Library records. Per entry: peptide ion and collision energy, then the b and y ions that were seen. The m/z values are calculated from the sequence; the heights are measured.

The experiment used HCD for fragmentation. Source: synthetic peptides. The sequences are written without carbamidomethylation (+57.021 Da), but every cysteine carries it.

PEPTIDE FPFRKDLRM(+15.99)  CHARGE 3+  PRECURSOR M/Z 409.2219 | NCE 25
[166.053:1.0] <y_1>
[245.128:1.6] <b_2>
[396.214:0.9] <b_6++>
[417.734:1.0] <y_6++>
[435.238:6.4] <y_3>
[491.269:26.2] <y_7++>
[539.795:100.0] <y_8++>
[548.298:0.4] <b_4>
[550.265:1.0] <y_4>
[678.360:0.4] <y_5>

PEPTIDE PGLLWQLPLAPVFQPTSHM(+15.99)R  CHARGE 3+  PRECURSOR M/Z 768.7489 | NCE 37
[155.081:59.4] <b_2>
[175.119:20.1] <y_1>
[268.166:96.4] <b_3>
[322.154:4.3] <y_2>
[372.677:21.6] <y_6++>
[381.250:48.1] <b_4>
[459.213:6.9] <y_3>
[546.245:11.9] <y_4>
[567.329:25.7] <b_5>
[608.301:9.8] <y_10++>
[647.293:10.2] <y_5>
[695.388:59.7] <b_6>
[744.346:100.0] <y_6>
[808.472:75.6] <b_7>
[872.404:17.5] <y_7>
[905.524:10.3] <b_8>
[1018.608:19.3] <b_9>
[1019.473:11.0] <y_8>
[1089.646:27.3] <b_10>
[1118.541:4.1] <y_9>
[1215.594:16.6] <y_10>

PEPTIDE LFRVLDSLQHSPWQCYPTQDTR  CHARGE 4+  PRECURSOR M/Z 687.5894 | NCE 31
[175.119:7.8] <y_1>
[261.160:28.1] <b_2>
[276.167:23.5] <y_2>
[359.180:19.1] <y_6++>
[440.712:3.0] <y_7++>
[519.252:5.4] <y_4>
[527.284:5.6] <b_13+++>
[605.341:5.1] <b_10++>
[620.300:9.8] <y_5>
[623.314:3.9] <b_15+++>
[648.857:12.0] <b_11++>
[697.383:9.0] <b_12++>
[717.353:100.0] <y_6>
[744.440:8.3] <b_6>
[786.388:2.8] <b_19+++>
[790.423:20.4] <b_13++>
[829.733:1.5] <y_20+++>
[831.472:4.7] <b_7>
[854.452:16.1] <b_14++>
[880.416:9.2] <y_7>
[934.467:9.8] <b_15++>
[944.556:4.0] <b_8>
[1040.447:5.3] <y_8>
[1072.615:4.9] <b_9>
[1209.674:3.4] <b_10>
[1296.706:4.6] <b_11>

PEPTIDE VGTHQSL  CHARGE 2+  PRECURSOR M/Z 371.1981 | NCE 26
[110.071:3.6] <H immonium>
[132.102:16.1] <y_1>
[157.097:10.1] <b_2>
[219.134:10.4] <y_2>
[258.145:0.3] <b_3>
[262.135:1.9] <b_5++>
[305.651:3.4] <b_6++>
[321.664:0.7] <y_6++>
[347.193:6.5] <y_3>
[395.204:4.1] <b_4>
[484.251:13.4] <y_4>
[523.262:6.9] <b_5>
[585.299:13.9] <y_5>
[610.294:14.1] <b_6>
[642.321:100.0] <y_6>

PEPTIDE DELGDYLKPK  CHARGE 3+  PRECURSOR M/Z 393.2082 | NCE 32
[147.113:16.0] <y_1>
[186.634:0.4] <y_3++>
[244.166:100.0] <y_2>
[245.077:46.4] <b_2>
[324.708:23.7] <y_5++>
[358.161:0.9] <b_3>
[372.261:47.2] <y_3>
[382.221:11.8] <y_6++>
[410.732:29.0] <y_7++>
[415.182:0.7] <b_4>
[467.274:4.6] <y_8++>
[485.345:36.7] <y_4>
[648.408:26.3] <y_5>
[763.435:10.9] <y_6>
[820.456:32.4] <y_7>

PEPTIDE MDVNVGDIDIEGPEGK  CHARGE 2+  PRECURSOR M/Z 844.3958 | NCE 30
[147.113:2.3] <y_1>
[204.134:6.4] <y_2>
[247.075:40.5] <b_2>
[346.143:19.1] <b_3>
[430.230:12.7] <y_4>
[460.186:33.4] <b_4>
[487.251:36.5] <y_5>
[559.254:20.0] <b_5>
[614.806:0.7] <y_12++>
[616.294:20.6] <y_6>
[729.378:13.3] <y_7>
[731.303:2.2] <b_7>
[844.405:42.0] <y_8>
[957.489:13.7] <y_9>
[1072.498:11.3] <b_10>
[1072.516:11.3] <y_10>
[1129.537:100.0] <y_11>
[1228.606:19.7] <y_12>
[1342.649:14.5] <y_13>
[1441.717:1.1] <y_14>

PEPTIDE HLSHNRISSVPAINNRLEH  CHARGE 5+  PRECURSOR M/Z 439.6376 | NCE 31
[156.077:100.0] <y_1>
[238.124:1.5] <b_4++>
[249.133:2.1] <b_6+++>
[251.150:28.0] <b_2>
[285.119:4.4] <y_2>
[286.828:0.8] <b_7+++>
[295.146:1.0] <b_5++>
[315.839:6.9] <b_8+++>
[334.677:0.7] <y_5++>
[338.182:2.7] <b_3>
[344.849:7.4] <b_9+++>
[355.193:46.2] <y_9+++>
[373.196:9.5] <b_6++>
[391.699:8.4] <y_6++>
[398.203:3.6] <y_3>
[429.738:5.4] <b_7++>
[433.902:2.6] <b_12+++>
[448.241:23.1] <y_7++>
[473.254:16.7] <b_8++>
[475.241:4.1] <b_4>
[483.759:30.9] <y_8++>
[516.770:48.7] <b_9++>
[532.286:51.1] <y_9++>
[554.305:2.8] <y_4>
[566.305:11.8] <b_10++>
[650.349:2.8] <b_12++>
[668.347:5.7] <y_5>
[782.390:21.5] <y_6>
[895.474:8.5] <y_7>
[966.512:6.8] <y_8>

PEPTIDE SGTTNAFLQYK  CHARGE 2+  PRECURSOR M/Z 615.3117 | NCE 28
[145.061:10.7] <b_2>
[147.113:18.5] <y_1>
[246.108:24.6] <b_3>
[310.176:52.4] <y_2>
[347.156:3.3] <b_4>
[385.216:0.5] <y_6++>
[438.235:32.0] <y_3>
[442.237:2.0] <y_7++>
[461.199:3.9] <b_5>
[492.761:7.3] <y_8++>
[532.236:10.6] <b_6>
[543.285:4.9] <y_9++>
[551.319:53.0] <y_4>
[679.305:2.9] <b_7>
[698.387:100.0] <y_5>
[769.424:75.4] <y_6>
[792.389:3.0] <b_8>
[883.467:88.1] <y_7>
[920.447:2.0] <b_9>
[984.515:64.4] <y_8>
[1083.510:1.4] <b_10>
[1085.563:7.6] <y_9>
[1142.584:2.5] <y_10>

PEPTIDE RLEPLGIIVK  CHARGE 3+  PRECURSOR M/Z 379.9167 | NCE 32
[147.113:25.4] <y_1>
[246.181:26.1] <y_2>
[270.192:27.2] <b_2>
[359.265:16.7] <y_3>
[370.257:3.8] <y_7++>
[399.235:100.0] <b_3>
[496.288:46.1] <b_4>
[529.371:31.7] <y_5>
[642.455:3.0] <y_6>
[666.393:14.1] <b_6>

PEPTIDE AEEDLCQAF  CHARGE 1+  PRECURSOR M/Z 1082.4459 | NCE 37
[166.086:20.0] <y_1>
[201.087:100.0] <b_2>
[237.123:3.3] <y_2>
[330.130:20.7] <b_3>
[365.182:2.6] <y_3>
[445.157:53.1] <b_4>
[525.213:1.5] <y_4>
[558.241:8.6] <b_5>
[718.271:1.5] <b_6>

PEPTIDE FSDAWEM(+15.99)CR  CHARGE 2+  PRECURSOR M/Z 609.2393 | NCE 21
[175.119:5.6] <y_1>
[235.108:38.3] <b_2>
[335.150:12.8] <y_2>
[350.135:42.8] <b_3>
[399.157:8.7] <y_5++>
[421.172:44.8] <b_4>
[434.676:3.2] <y_6++>
[482.185:28.9] <y_3>
[492.189:19.8] <y_7++>
[535.705:15.6] <y_8++>
[607.251:28.6] <b_5>
[611.228:100.0] <y_4>
[736.294:9.0] <b_6>
[797.307:87.4] <y_5>
[868.344:28.2] <y_6>
[883.329:4.2] <b_7>
[983.371:47.4] <y_7>
[1043.360:1.9] <b_8>
[1070.403:15.9] <y_8>

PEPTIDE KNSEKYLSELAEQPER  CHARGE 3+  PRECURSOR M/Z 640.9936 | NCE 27
[175.119:16.7] <y_1>
[201.111:1.7] <y_3++>
[243.145:4.8] <b_2>
[265.140:1.2] <y_4++>
[304.162:2.6] <y_2>
[329.661:2.8] <y_5++>
[365.180:3.2] <y_6++>
[375.693:3.0] <b_6++>
[401.214:62.6] <y_3>
[421.722:6.9] <y_7++>
[432.235:15.1] <b_7++>
[459.220:7.7] <b_4>
[475.751:5.3] <b_8++>
[486.243:0.7] <y_8++>
[529.273:41.5] <y_4>
[529.759:1.4] <y_9++>
[540.272:23.9] <b_9++>
[586.301:1.3] <y_10++>
[587.315:10.3] <b_5>
[596.814:25.5] <b_10++>
[632.333:19.1] <b_11++>
[658.315:75.3] <y_5>
[696.854:10.7] <b_12++>
[729.353:100.0] <y_6>
[731.880:3.6] <y_12++>
[750.378:7.6] <b_6>
[760.883:10.2] <b_13++>
[796.402:2.0] <y_13++>
[839.918:9.6] <y_14++>
[842.437:33.8] <y_7>
[863.462:8.7] <b_7>
[873.931:1.4] <b_15++>
[896.939:23.5] <y_15++>
[950.494:3.7] <b_8>
[971.479:11.8] <y_8>
[1058.511:21.9] <y_9>
[1079.537:7.7] <b_9>
[1171.595:3.6] <y_10>
[1192.621:2.5] <b_10>
[1263.658:1.5] <b_11>
[1334.659:1.1] <y_11>